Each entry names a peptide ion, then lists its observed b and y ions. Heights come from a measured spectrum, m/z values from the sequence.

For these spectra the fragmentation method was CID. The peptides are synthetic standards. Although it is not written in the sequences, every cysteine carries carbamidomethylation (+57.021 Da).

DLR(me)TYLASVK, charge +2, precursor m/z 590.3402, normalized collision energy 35
246.181 (2) y2
333.213 (3) y3
404.250 (2) y4
467.753 (3) b8²⁺
476.285 (3) y8²⁺
517.334 (1) y5
532.827 (100) y9²⁺
663.346 (1) b5
680.398 (1) y6
776.430 (4) b6
781.445 (3) y7
847.467 (7) b7
934.499 (11) b8
1033.568 (14) b9

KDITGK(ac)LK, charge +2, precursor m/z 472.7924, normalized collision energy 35
147.113 (3) y1
244.129 (8) b2
260.197 (2) y2
357.213 (8) b3
430.302 (2) y3
458.261 (3) b4
487.324 (14) y4
588.372 (31) y5
685.388 (5) b6
701.456 (40) y6
798.472 (15) b7
816.483 (100) y7

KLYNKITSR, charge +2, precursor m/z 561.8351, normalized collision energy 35
175.119 (9) y1
242.186 (7) b2
262.151 (5) y2
302.692 (2) y5²⁺
359.714 (7) y6²⁺
363.199 (24) y3
405.250 (8) b3
441.246 (32) y7²⁺
474.779 (4) b8²⁺
476.283 (50) y4
497.788 (100) y8²⁺
519.293 (9) b4
604.378 (29) y5
647.388 (15) b5
718.421 (43) y6
760.472 (6) b6
861.519 (2) b7
881.484 (94) y7
948.551 (6) b8
994.568 (40) y8

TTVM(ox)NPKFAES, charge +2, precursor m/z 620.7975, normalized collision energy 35
203.103 (1) b2
235.092 (4) y2
302.171 (2) b3
306.130 (2) y3
339.676 (1) y6²⁺
449.206 (8) b4
453.198 (6) y4
468.236 (2) b8²⁺
470.216 (3) y8²⁺
503.755 (6) b9²⁺
519.750 (22) y9²⁺
563.249 (15) b5
568.276 (100) b10²⁺
570.274 (3) y10²⁺
581.293 (6) y5
660.302 (4) b6
678.346 (19) y6
788.397 (8) b7
792.389 (13) y7
935.466 (7) b8
939.424 (11) y8
1006.503 (20) b9
1038.492 (7) y9
1135.545 (3) b10

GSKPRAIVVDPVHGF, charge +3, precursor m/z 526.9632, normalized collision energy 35
166.086 (9) y1
223.108 (7) y2
273.156 (2) b3
278.648 (6) y5²⁺
299.177 (1) b6²⁺
336.161 (4) y6²⁺
355.719 (11) b7²⁺
360.167 (33) y3
370.208 (2) b4
385.695 (4) y7²⁺
405.253 (25) b8²⁺
435.229 (8) y8²⁺
454.787 (29) b9²⁺
459.235 (13) y4
491.771 (4) y9²⁺
512.301 (100) b10²⁺
556.288 (79) y5
560.827 (11) b11²⁺
597.347 (4) b6
605.341 (3) y11²⁺
610.362 (37) b12²⁺
653.867 (49) y12²⁺
671.315 (36) y6
678.891 (35) b13²⁺
707.402 (42) b14²⁺
710.431 (12) b7
717.914 (8) y13²⁺
761.430 (1) y14²⁺
770.383 (24) y7
809.499 (17) b8
869.452 (11) y8
908.568 (5) b9
1023.595 (5) b10
1219.716 (1) b12

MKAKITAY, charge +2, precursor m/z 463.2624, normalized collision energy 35
182.081 (23) y1
253.118 (9) y2
260.143 (19) b2
331.180 (6) b3
354.166 (3) y3
372.725 (16) b7²⁺
397.742 (20) y7²⁺
467.250 (2) y4
572.359 (7) b5
595.345 (11) y5
666.382 (100) y6
673.407 (10) b6
744.444 (30) b7
794.477 (15) y7

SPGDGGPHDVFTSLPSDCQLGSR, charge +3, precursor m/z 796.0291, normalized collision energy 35
319.172 (2) y3
357.140 (1) b4
432.257 (2) y4
460.199 (1) b10²⁺
510.232 (37) y9²⁺
560.315 (3) y5
566.774 (4) y10²⁺
584.257 (4) b12²⁺
610.290 (4) y11²⁺
627.773 (8) b13²⁺
660.814 (2) y12²⁺
684.315 (41) b14²⁺
705.295 (2) b8
720.346 (6) y6
732.841 (5) b15²⁺
734.348 (5) y13²⁺
776.357 (4) b16²⁺
783.883 (6) y14²⁺
820.322 (1) b9
833.871 (3) b17²⁺
835.373 (5) y7
913.886 (1) b18²⁺
919.390 (4) b10
922.405 (5) y8
958.452 (1) y17²⁺
977.915 (3) b19²⁺
986.963 (2) y18²⁺
1015.473 (3) y19²⁺
1019.457 (100) y9
1034.458 (7) b20²⁺
1062.968 (2) b21²⁺
1066.459 (2) b11
1072.987 (1) y20²⁺
1101.498 (2) y21²⁺
1106.484 (1) b22²⁺
1132.542 (3) y10
1150.024 (3) y22²⁺
1167.506 (1) b12
1219.574 (2) y11
1254.539 (2) b13
1367.623 (13) b14

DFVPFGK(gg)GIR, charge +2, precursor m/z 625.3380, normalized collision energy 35
263.103 (23) b2
345.224 (3) y3
362.171 (12) b3
444.756 (100) y7²⁺
494.290 (23) y8²⁺
567.825 (5) y9²⁺
587.362 (1) y4
644.384 (4) y5
791.452 (3) y6
888.505 (79) y7
905.452 (1) b7
987.573 (2) y8
1075.557 (2) b9

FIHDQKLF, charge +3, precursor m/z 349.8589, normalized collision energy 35
166.086 (20) y1
199.613 (2) b3²⁺
257.126 (17) b4²⁺
261.160 (2) b2
279.170 (3) y2
321.156 (2) b5²⁺
325.679 (4) y5²⁺
385.203 (5) b6²⁺
394.208 (32) y6²⁺
398.219 (6) b3
407.265 (3) y3
441.745 (9) b7²⁺
450.751 (100) y7²⁺
513.246 (2) b4
535.324 (4) y4
650.351 (5) y5

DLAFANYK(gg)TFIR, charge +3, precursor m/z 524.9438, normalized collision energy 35
229.118 (11) b2
288.203 (1) y2
300.155 (5) b3
389.732 (3) y5²⁺
435.271 (2) y3
447.224 (2) b4
471.264 (3) y6²⁺
536.319 (8) y4
563.804 (8) y8²⁺
637.338 (21) y9²⁺
672.857 (100) y10²⁺

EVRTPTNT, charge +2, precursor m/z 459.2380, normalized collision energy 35
229.118 (15) b2
234.108 (62) y2
345.182 (15) y6²⁺
385.219 (23) b3
394.717 (15) y7²⁺
399.709 (77) b7²⁺
432.209 (100) y4
486.267 (15) b4
533.257 (31) y5
684.367 (46) b6
689.358 (54) y6
788.426 (8) y7
798.410 (31) b7

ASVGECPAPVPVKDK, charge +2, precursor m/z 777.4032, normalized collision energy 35
258.145 (2) b3
262.140 (4) y2
315.166 (1) b4
390.235 (10) y3
427.261 (1) y8²⁺
444.209 (2) b5
489.303 (2) y4
555.802 (8) y10²⁺
586.356 (100) y5
604.240 (5) b6
620.324 (6) y11²⁺
646.837 (1) b13²⁺
648.834 (39) y12²⁺
685.424 (4) y6
698.369 (25) y13²⁺
701.292 (4) b7
704.350 (5) b14²⁺
741.885 (11) y14²⁺
782.477 (9) y7
853.514 (6) y8
950.567 (90) y9
968.451 (35) b10
1110.598 (35) y10
1164.572 (12) b12
1239.640 (6) y11
1292.667 (2) b13
1296.662 (13) y12
1407.694 (11) b14